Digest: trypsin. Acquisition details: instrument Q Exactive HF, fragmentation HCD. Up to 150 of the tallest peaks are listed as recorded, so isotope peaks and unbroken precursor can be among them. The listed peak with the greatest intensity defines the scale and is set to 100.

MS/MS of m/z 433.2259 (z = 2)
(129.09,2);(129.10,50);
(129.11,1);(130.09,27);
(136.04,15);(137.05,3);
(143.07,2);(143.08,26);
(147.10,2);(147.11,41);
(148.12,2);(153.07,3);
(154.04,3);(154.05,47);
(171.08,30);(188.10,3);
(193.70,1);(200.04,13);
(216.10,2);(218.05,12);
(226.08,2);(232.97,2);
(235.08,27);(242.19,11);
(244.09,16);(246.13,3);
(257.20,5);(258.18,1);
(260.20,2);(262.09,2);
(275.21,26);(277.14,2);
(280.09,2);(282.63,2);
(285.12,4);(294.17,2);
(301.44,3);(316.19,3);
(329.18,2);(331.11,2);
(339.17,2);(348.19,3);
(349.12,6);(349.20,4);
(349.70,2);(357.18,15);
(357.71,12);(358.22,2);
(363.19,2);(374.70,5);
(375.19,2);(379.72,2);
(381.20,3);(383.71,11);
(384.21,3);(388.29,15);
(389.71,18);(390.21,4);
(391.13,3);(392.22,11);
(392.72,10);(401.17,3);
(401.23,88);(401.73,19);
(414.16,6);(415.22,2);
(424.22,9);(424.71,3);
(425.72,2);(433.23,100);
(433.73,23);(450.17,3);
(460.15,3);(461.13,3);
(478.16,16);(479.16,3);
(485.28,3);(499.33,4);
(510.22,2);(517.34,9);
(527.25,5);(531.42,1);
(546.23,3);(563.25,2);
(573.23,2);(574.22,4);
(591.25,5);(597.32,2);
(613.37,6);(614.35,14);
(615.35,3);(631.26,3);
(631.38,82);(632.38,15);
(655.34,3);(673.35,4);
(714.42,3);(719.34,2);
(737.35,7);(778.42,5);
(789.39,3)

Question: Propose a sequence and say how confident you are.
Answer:
  SM[Oxidation]NELKK [secure, 99%]

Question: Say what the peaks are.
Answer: 147.11 is y1; 275.21 is y2; 388.29 is y3; 517.34 is y4; 631.38 is y5; 316.19 is y5(2+); 778.42 is y6; 389.71 is y6(2+); 235.08 is b2; 349.12 is b3; 478.16 is b4; 591.25 is b5; 719.34 is b6; 129.10 is y1-18; 130.09 is y1-17; 257.20 is y2-18; 258.18 is y2-17; 499.33 is y4-18; 613.37 is y5-18; 614.35 is y5-17; 357.71 is y6-64(2+); 381.20 is y6-17(2+); 171.08 is b2-64; 285.12 is b3-64; 331.11 is b3-18; 414.16 is b4-64; 460.15 is b4-18; 461.13 is b4-17; 527.25 is b5-64; 573.23 is b5-18; 574.22 is b5-17; 655.34 is b6-64; 450.17 is a4; 563.25 is a5; 401.23 is parent-64(2+); 424.22 is parent-18(2+); 424.71 is parent-17(2+); 433.23 is parent(2+); 216.10 is int. NE-28; 226.08 is int. NE-18; 242.19 is int. LK; 244.09 is int. NE; 262.09 is int. M[Oxidation]N; 339.17 is int. NEL-18; 357.18 is int. NEL; 391.13 is int. M[Oxidation]NE; 148.12 is y1 iso1; 358.22 is y6-64(2+) iso1; 390.21 is y6(2+) iso1; 401.73 is parent-64(2+) iso1; 433.73 is parent(2+) iso1; 479.16 is b4 iso1; 615.35 is y5-17 iso1; 632.38 is y5 iso1

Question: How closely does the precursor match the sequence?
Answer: The expected m/z is 433.2260, making the error -0.3 ppm.

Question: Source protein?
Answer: chitinase (chia.1, Q7ZVF1), residues 80 to 86.

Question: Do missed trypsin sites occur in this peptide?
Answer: Missed cleavages: 1; C-terminal to K6.